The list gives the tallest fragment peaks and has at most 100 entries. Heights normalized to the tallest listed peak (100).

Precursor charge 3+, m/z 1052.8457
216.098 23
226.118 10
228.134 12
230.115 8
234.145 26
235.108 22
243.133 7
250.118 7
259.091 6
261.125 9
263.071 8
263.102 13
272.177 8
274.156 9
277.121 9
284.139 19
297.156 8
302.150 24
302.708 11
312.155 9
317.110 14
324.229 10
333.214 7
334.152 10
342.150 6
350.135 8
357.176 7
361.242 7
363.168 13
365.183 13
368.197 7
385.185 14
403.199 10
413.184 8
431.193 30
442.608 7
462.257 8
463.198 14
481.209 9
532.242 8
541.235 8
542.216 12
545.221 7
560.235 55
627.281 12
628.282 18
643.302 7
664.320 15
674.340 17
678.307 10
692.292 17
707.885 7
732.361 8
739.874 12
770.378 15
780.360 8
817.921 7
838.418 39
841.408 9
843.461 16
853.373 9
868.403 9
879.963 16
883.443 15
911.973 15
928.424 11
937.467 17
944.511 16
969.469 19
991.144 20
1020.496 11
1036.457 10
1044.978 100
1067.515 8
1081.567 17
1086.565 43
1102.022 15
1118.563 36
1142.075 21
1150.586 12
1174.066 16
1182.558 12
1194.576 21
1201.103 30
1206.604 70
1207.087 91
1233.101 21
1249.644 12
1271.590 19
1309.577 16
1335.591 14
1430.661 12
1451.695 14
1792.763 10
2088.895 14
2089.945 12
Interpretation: DFSDNLTQGLQDSTGVHM[Oxidation]IHTGEQLLQR
Conf.: probable
Mods: oxidation on M18
Calculated mass: 3155.4942 Da
Explained intensity: 18%
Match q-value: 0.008
Organism: Caenorhabditis elegans
Precursor neutral mass: 3155.515 Da
Order not shown by the fragments: D1-F2, D4-L6, T7-Q8, G9-Q11, S13-T14, G15-V16, H17-I19, G22-R28
What each peak is:
843.461: y7+
944.511: y8+
1081.567: y9+
739.874: y12++
817.921: y14++
911.973: y16++
969.469: y17++
1118.563: y20++
1233.101: y22++
263.102: b2+
350.135: b3+
692.292: b6+
879.963: y16-CH4SO++
1174.066: y21-NH3++
1201.103: y22-CH4SO++
235.108: a2+

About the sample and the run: Species in the dataset: Caenorhabditis elegans and Homo sapiens. Proteins were subjected to digestion with trypsin. MS/MS on Q Exactive HF, fragmentation by HCD.